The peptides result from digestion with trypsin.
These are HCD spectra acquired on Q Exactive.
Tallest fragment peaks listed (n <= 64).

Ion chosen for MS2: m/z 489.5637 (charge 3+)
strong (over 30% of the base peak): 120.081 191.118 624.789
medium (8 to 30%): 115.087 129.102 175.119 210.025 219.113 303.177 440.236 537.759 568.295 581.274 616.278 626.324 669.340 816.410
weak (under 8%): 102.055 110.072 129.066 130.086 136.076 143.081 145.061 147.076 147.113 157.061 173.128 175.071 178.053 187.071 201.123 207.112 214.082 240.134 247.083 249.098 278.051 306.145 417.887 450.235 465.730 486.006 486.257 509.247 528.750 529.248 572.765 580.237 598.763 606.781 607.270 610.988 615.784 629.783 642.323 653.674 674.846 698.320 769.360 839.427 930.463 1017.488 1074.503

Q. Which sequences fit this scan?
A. AFSSGSNFTQHQR, 0.99

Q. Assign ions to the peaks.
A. 175.12 (y1), 303.18 (y2), 440.24 (y3), 568.30 (y4), 669.34 (y5), 816.41 (y6), 465.73 (y7++), 1017.49 (y8), 509.25 (y8++), 1074.50 (y9), 537.76 (y9++), 581.27 (y10++), 624.79 (y11++), 698.32 (y12++), 219.11 (b2), 306.15 (b3), 528.75 (y9-H2O++), 529.25 (y9-NH3++), 572.77 (y10-NH3++), 615.78 (y11-H2O++), 616.28 (y11-NH3++), 191.12 (a2), 145.06 (internal SG), 147.08 (internal SS-CO), 157.06 (internal SS-H2O), 175.07 (internal SS), 110.07 (imm H), 120.08 (imm F)

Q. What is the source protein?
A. Zinc finger protein 566 (ZNF566, Q969W8), residues 291 to 303.

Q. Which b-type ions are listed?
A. b2 and b3.